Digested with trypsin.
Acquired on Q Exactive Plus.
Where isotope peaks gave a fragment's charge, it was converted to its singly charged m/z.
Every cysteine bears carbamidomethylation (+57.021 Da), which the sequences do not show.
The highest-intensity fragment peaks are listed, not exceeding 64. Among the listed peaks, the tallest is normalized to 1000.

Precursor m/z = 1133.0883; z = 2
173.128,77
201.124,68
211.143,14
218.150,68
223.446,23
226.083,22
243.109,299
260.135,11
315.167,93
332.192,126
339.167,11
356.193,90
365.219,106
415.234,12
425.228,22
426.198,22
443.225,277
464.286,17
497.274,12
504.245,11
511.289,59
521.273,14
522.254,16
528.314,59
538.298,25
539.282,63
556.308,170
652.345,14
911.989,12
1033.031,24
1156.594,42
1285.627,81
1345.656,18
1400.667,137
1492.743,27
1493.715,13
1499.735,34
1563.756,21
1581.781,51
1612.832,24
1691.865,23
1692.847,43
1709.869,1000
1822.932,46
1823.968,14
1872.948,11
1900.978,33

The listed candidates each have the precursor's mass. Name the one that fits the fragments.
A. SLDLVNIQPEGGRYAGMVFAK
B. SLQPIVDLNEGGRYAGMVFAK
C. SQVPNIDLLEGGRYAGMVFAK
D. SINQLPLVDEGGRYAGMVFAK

Choice D, SINQLPLVDEGGRYAGMVFAK. Matched b and y ions stand at 9 for A, 9 for B, 8 for C and 17 for D.

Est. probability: 99%
Peaks accounted for: 173.128 [a2] | 201.124 [b2] | 211.143 [int LP] | 218.150 [y2] | 243.109 [int NQ] | 315.167 [b3] | 356.193 [int INQ] | 365.219 [y3] | 415.234 [a4] | 426.198 [b4-NH3] | 443.225 [b4] | 464.286 [y4] | 528.314 [a5] | 538.298 [b5-H2O] | 539.282 [b5-NH3] | 556.308 [b5] | 652.345 [y6] | 911.989 [y17++] | 1033.031 [y19++] | 1156.594 [y11] | 1285.627 [y12] | 1400.667 [y13] | 1499.735 [y14] | 1612.832 [y15] | 1691.865 [y16-H2O] | 1692.847 [y16-NH3] | 1709.869 [y16] | 1900.978 [b18]